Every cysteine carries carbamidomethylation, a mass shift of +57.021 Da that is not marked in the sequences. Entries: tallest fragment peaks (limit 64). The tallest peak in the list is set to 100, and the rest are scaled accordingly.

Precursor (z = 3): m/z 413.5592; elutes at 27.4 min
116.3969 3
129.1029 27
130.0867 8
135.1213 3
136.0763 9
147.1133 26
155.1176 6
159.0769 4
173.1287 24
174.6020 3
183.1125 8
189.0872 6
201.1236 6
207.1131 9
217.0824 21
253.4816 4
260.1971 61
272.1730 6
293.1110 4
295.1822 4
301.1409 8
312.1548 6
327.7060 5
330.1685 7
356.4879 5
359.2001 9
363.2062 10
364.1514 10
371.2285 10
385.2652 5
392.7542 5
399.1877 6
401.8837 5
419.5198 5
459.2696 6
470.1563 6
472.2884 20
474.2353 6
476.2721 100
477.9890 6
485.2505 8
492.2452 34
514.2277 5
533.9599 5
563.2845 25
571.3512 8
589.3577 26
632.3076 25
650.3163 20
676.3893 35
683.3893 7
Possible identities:
- KAYEASLSEIK	0.99
Explained intensity: 77%
Cleavages seen: 7 of 10
Source protein: Microtubule-associated tumor suppressor 1 (MTUS1, Q9ULD2)
Neutral mass: 1237.656 Da
Interpreted peaks: y1 147.11, y2 260.20, y4 476.27, y5 589.36, y5 2+ 295.18, y6 676.39, b3 363.21, b4 492.25, b5 563.28, b6 650.32, y1-H2O 129.10, y1-NH3 130.09, y3-H2O 371.23, y5-H2O 571.35, b2-NH3 183.11, b4-H2O 474.24, b6-H2O 632.31, int AS 159.08, int SL-CO 173.13, int SE-CO 189.09, int SL 201.12, int SE 217.08, int LSE-H2O 312.15, int LSE 330.17, int AYE 364.15, imm Y 136.08

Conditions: This one is from Homo sapiens. Proteins were cut into peptides with trypsin. Fragmentation: HCD.